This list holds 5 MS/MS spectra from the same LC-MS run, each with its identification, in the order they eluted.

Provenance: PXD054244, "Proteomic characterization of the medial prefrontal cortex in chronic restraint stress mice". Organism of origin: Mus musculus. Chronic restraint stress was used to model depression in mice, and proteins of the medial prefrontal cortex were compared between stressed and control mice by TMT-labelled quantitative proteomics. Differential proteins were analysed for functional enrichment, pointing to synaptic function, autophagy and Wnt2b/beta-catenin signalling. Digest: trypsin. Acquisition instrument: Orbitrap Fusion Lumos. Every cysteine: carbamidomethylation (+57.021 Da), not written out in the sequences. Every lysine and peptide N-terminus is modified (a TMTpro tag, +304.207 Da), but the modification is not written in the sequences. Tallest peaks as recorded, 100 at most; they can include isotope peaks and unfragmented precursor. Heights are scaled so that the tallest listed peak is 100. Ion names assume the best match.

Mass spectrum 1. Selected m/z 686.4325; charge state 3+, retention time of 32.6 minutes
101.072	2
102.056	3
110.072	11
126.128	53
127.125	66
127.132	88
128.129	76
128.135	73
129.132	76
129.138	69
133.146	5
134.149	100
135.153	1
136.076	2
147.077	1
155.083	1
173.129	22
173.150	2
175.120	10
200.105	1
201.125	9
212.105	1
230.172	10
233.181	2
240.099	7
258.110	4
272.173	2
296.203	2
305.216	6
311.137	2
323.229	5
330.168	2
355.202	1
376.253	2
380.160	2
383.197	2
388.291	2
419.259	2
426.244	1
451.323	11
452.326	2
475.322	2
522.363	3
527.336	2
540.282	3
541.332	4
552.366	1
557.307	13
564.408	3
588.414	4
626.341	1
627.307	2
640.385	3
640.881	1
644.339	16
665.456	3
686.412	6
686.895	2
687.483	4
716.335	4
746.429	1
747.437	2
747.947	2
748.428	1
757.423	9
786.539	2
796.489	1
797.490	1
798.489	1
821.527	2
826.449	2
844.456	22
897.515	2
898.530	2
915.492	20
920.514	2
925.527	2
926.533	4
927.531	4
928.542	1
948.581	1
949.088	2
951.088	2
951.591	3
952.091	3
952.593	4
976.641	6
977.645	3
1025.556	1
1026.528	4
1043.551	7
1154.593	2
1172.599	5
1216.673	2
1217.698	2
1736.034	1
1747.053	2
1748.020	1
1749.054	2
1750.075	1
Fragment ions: 451.32 y1, 564.41 y2, 665.46 y3, 976.64 y6, 419.26 b1, 541.33 b4^2+, 640.39 b6^2+, 102.06 imm E, 305.22 intact tag, 126.13 reporter, 127.13 reporter, 127.13 reporter, 128.13 reporter, 128.14 reporter, 129.13 reporter, 129.14 reporter, 133.15 reporter, 134.15 reporter, 135.15 reporter, 452.33 y1 isotope, 640.88 b6^2+ isotope, 977.65 y6 isotope
Top candidate: NTKEPTLTLK, 90%
Bond coverage: 6 of 9

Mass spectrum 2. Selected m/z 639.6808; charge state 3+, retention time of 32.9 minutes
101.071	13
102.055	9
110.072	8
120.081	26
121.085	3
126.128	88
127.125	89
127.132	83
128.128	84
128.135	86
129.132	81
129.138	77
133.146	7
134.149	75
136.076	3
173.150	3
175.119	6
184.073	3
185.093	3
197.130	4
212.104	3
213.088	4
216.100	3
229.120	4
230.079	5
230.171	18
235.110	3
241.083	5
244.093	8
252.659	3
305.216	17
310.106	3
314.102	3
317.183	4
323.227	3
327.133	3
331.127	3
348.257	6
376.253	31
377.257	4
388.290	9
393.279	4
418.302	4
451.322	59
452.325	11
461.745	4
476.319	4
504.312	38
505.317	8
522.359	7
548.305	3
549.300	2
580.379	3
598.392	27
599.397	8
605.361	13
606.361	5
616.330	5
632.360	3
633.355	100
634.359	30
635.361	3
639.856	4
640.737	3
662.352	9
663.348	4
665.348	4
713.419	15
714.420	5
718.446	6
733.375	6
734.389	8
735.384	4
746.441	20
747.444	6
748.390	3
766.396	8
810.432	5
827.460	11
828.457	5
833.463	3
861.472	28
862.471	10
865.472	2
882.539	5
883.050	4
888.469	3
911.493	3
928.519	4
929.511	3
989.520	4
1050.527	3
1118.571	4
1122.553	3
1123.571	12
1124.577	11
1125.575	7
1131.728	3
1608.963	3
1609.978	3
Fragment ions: 451.32 y1, 598.39 y2, 713.42 y3, 827.46 y4, 928.52 y5, 376.25 b1, 504.31 b2, 633.36 b3, 746.44 b4, 861.47 b5, 989.52 b6, 580.38 y2-H2O, 810.43 y4-NH3, 911.49 y5-NH3, 616.33 b3-NH3, 348.26 a1, 476.32 a2, 605.36 a3, 718.45 a4, 216.10 internal-TN, 229.12 internal-ID, 230.08 internal-ND, 244.09 internal-DQ, 331.13 internal-TND, 101.07 imm Q, 102.06 imm E, 120.08 imm F, 305.22 intact tag, 126.13 reporter, 127.13 reporter, 127.13 reporter, 128.13 reporter, 128.14 reporter, 129.13 reporter, 129.14 reporter, 133.15 reporter, 134.15 reporter, 121.09 imm F isotope, 377.26 b1 isotope, 452.33 y1 isotope, 505.32 b2 isotope, 599.40 y2 isotope, 606.36 a3 isotope, 634.36 b3 isotope, 635.36 b3 2nd isotope, 714.42 y3 isotope, 747.44 b4 isotope, 828.46 y4 isotope, 862.47 b5 isotope
Top candidate: AQEIDQTNDFK, 99%
Bond coverage: 10 of 10

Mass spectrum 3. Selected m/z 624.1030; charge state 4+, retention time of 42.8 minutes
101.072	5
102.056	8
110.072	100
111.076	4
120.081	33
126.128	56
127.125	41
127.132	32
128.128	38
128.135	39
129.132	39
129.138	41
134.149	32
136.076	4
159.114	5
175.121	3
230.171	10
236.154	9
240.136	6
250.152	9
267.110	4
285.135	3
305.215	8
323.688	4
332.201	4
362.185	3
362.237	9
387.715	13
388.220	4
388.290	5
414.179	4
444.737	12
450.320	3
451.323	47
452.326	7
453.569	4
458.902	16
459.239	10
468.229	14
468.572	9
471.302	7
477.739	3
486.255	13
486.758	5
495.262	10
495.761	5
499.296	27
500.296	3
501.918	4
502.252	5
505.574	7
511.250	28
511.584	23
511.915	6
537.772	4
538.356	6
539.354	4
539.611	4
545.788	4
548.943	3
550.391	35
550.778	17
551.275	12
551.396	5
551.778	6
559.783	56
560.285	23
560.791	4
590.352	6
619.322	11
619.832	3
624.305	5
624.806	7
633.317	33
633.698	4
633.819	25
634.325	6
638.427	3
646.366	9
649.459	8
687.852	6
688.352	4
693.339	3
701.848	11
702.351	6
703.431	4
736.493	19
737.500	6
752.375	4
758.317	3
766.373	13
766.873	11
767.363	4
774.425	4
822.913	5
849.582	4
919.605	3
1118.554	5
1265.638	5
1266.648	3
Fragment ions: 451.32 y1, 550.39 y2, 649.46 y3, 736.49 y4, 849.58 y5, 362.24 b1, 499.30 b2, 250.15 b2^2+, 646.37 b3, 323.69 b3^2+, 774.43 b4, 387.72 b4^2+, 444.74 b5^2+, 495.26 b6^2+, 1118.55 b7, 559.78 b7^2+, 1265.64 b8, 633.32 b8^2+, 701.85 b9^2+, 468.23 b9^3+, 766.37 b10^2+, 511.25 b10^3+, 822.91 b11^2+, 548.94 b11^3+, 486.26 b6-H2O^2+, 550.78 b7-H2O^2+, 693.34 b9-NH3^2+, 471.30 a2, 267.11 internal-HE, 285.14 internal-HF, 414.18 internal-EFH, 101.07 imm Q, 102.06 imm E, 110.07 imm H, 120.08 imm F, 305.22 intact tag, 126.13 reporter, 127.13 reporter, 127.13 reporter, 128.13 reporter, 128.14 reporter, 129.13 reporter, 129.14 reporter, 134.15 reporter, 111.08 imm H isotope, 388.22 b4^2+ isotope, 452.33 y1 isotope, 486.76 b6-H2O^2+ isotope, 495.76 b6^2+ isotope, 500.30 b2 isotope, 511.58 b10^3+ isotope, 511.92 b10^3+ 2nd isotope, 551.28 b7-H2O^2+ isotope, 551.40 y2 isotope, 551.78 b7-H2O^2+ 2nd isotope, 560.29 b7^2+ isotope, 560.79 b7^2+ 2nd isotope, 633.82 b8^2+ isotope, 634.33 b8^2+ 2nd isotope, 702.35 b9^2+ isotope, 737.50 y4 isotope, 766.87 b10^2+ isotope, 1266.65 b8 isotope
Top candidate: GHFQNTEFHELISVVK, 99%
Bond coverage: 15 of 15

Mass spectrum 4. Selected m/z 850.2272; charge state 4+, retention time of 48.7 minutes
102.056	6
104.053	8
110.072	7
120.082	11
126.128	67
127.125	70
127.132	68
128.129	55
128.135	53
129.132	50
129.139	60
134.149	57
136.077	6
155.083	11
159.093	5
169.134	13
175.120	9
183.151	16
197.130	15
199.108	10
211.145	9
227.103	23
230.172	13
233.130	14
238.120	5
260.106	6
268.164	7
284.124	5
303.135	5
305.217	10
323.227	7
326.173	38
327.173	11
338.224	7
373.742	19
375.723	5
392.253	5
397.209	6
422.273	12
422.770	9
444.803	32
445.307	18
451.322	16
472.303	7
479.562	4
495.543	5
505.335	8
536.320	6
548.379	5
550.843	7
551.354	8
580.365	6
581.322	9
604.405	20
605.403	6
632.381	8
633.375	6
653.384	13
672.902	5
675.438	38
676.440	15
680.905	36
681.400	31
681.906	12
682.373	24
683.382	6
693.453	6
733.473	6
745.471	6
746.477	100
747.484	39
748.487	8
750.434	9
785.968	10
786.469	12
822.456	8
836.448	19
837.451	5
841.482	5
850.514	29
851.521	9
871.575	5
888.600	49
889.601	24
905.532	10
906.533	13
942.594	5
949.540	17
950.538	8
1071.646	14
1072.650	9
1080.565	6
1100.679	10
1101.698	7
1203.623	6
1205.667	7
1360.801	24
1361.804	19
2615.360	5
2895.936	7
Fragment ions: 175.12 y1, 888.60 y5, 444.80 y5^2+, 1100.68 y7, 550.84 y7^2+, 632.38 y8^2+, 1360.80 y9, 680.91 y9^2+, 785.97 y11^2+, 392.25 b1, 505.34 b2, 604.41 b3, 675.44 b4, 746.48 b5, 942.59 b7, 1071.65 b8, 871.58 y5-NH3, 841.48 y12-H2O^2+, 155.08 internal-GP, 169.13 internal-PV-CO, 183.15 internal-PI-CO, 197.13 internal-PV, 199.11 internal-PE-CO, 211.15 internal-PI, 227.10 internal-PE, 284.12 internal-GPE, 326.17 internal-PVE, 397.21 internal-APVE, 102.06 imm E, 136.08 imm Y, 305.22 intact tag, 126.13 reporter, 127.13 reporter, 127.13 reporter, 128.13 reporter, 128.14 reporter, 129.13 reporter, 129.14 reporter, 134.15 reporter, 327.17 internal-PVE isotope, 445.31 y5^2+ isotope, 605.40 b3 isotope, 676.44 b4 isotope, 681.40 y9^2+ isotope, 681.91 y9^2+ 2nd isotope, 747.48 b5 isotope, 748.49 b5 2nd isotope, 786.47 y11^2+ isotope, 889.60 y5 isotope, 1072.65 b8 isotope, 1361.80 y9 isotope
Top candidate: SLVAAPVEIAECGPEPIPYPDPALKR, 99%
Bond coverage: 13 of 25

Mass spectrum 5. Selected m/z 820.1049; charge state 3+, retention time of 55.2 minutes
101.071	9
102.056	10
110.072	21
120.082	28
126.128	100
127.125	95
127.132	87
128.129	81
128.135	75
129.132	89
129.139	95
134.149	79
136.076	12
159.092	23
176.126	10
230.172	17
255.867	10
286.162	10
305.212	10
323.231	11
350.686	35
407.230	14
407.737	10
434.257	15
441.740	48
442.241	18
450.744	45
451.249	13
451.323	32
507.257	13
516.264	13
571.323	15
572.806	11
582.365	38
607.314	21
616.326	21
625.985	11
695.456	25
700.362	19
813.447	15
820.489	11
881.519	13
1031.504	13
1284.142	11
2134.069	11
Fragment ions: 451.32 y1, 582.37 y2, 695.46 y3, 881.52 y4, 434.26 b1, 571.32 b2, 286.16 b2^2+, 700.36 b3, 350.69 b3^2+, 813.45 b4, 407.23 b4^2+, 450.74 b5^2+, 1031.50 b6, 516.26 b6^2+, 572.81 b7^2+, 616.33 b8^2+, 441.74 b5-H2O^2+, 507.26 b6-H2O^2+, 607.31 b8-H2O^2+, 101.07 imm Q, 102.06 imm E, 110.07 imm H, 159.09 imm W, 126.13 reporter, 127.13 reporter, 127.13 reporter, 128.13 reporter, 128.14 reporter, 129.13 reporter, 129.14 reporter, 134.15 reporter, 442.24 b5-H2O^2+ isotope, 451.25 b5^2+ isotope
Top candidate: EHEISMLSQMSWLMK, 99%
Bond coverage: 12 of 14